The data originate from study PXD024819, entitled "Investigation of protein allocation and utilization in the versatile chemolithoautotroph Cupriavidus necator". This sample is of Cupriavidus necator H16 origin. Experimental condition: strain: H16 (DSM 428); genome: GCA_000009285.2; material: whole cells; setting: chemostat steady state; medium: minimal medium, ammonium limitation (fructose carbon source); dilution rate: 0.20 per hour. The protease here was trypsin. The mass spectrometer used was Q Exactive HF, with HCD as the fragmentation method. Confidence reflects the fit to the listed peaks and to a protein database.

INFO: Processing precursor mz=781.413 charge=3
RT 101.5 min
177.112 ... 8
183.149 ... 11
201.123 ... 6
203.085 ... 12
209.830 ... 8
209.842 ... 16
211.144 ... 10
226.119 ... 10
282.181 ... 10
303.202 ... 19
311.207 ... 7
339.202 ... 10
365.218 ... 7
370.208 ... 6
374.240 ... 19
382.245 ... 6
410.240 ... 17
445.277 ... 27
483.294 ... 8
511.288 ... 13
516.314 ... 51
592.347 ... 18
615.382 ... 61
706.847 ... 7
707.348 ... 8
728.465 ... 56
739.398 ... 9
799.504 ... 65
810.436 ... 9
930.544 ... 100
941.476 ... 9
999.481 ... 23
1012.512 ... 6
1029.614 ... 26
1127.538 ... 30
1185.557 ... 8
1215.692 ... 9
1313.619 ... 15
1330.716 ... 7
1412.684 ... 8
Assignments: 303.202 is y(3)+, 374.240 is y(4)+, 445.277 is y(5)+, 516.314 is y(6)+, 615.382 is y(7)+, 728.465 is y(8)+, 799.504 is y(9)+, 930.544 is y(10)+, 1029.614 is y(11)+, 1215.692 is y(12)+, 1330.716 is y(13)+, 226.119 is b(3)+, 339.202 is b(4)+, 410.240 is b(5)+, 511.288 is b(6)+, 739.398 is b(8)+, 810.436 is b(9)+, 941.476 is b(10)+, 1012.512 is b(11)+, 1127.538 is b(12)+, 1313.619 is b(13)+, 1412.684 is b(14)+, 592.347 is b(7)-H2O+, 311.207 is a(4)+, 382.245 is a(5)+, 483.294 is a(6)+, 183.149 is int(PL-CO), 201.123 is int(TV), 203.085 is int(AM), 211.144 is int(PL), 282.181 is int(APL)
Peptide call: GAPLATVEAMADWVMALVAAAGVK
Probability: 99%
Other contenders: none
Molecular formula: C105H172N26O30S2 | Intensity explained: 88% | Bond coverage: 18 of 23 | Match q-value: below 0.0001 | Protein match: Alpha/beta hydrolase (H16_A1312, Q0KC19) | Taxon: Cupriavidus necator | Observed mass: 2341.217 Da